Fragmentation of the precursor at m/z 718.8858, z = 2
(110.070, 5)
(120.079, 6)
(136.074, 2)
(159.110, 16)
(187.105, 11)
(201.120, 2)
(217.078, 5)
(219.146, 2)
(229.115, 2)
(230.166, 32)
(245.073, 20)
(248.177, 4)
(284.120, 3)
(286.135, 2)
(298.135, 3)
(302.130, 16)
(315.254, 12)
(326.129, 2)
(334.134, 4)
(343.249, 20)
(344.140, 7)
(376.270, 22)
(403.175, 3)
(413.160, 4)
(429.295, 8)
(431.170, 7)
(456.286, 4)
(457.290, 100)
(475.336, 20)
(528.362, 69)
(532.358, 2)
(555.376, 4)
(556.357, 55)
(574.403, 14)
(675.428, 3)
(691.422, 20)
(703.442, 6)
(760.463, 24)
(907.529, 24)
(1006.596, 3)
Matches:
- SVDEVFGEVVK(tmt), 0.99
Modifications: a TMT 6/10/11-plex tag on K11; Mass error: -13.3 ppm; Bond coverage: 9 of 10; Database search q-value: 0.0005; From protein: UMP-CMP kinase (Cmpk1, Q9DBP5); Residues: 180-190; Taxon: Mus musculus; Precursor neutral mass: 1435.757 Da; Order not fixed by the main ion series: S1-V2
Explained peaks:
(110.070, 5) [n/a]
(120.079, 6) [imm F]
(136.074, 2) [n/a]
(159.110, 16) [a2]
(187.105, 11) [b2]
(201.120, 2) [n/a]
(217.078, 5) [n/a]
(219.146, 2) [n/a]
(229.115, 2) [n/a]
(230.166, 32) [whole tag]
(245.073, 20) [n/a]
(248.177, 4) [n/a]
(284.120, 3) [b3-H2O]
(286.135, 2) [int. GEV]
(298.135, 3) [n/a]
(302.130, 16) [b3]
(315.254, 12) [n/a]
(326.129, 2) [int. VDE-H2O]
(334.134, 4) [int. FGE]
(343.249, 20) [n/a]
(344.140, 7) [int. VDE]
(376.270, 22) [y1]
(403.175, 3) [a4]
(413.160, 4) [b4-H2O]
(429.295, 8) [n/a]
(431.170, 7) [b4]
(456.286, 4) [n/a]
(457.290, 100) [n/a]
(475.336, 20) [y2]
(528.362, 69) [n/a]
(532.358, 2) [n/a]
(555.376, 4) [n/a]
(556.357, 55) [n/a]
(574.403, 14) [y3]
(675.428, 3) [n/a]
(691.422, 20) [n/a]
(703.442, 6) [y4]
(760.463, 24) [y5]
(907.529, 24) [y6]
(1006.596, 3) [y7]

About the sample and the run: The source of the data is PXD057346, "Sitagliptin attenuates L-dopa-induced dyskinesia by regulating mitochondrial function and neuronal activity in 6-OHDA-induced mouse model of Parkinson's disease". Source organism: Mus musculus. Conditions of this sample: run type: fraction series; material: striatum; mixed conditions: vehicle + L-dopa and sitagliptin + L-dopa; fraction: fraction 03. Proteolysis was carried out with trypsin. Fragment spectra were generated by HCD and measured on Orbitrap Exploris 240.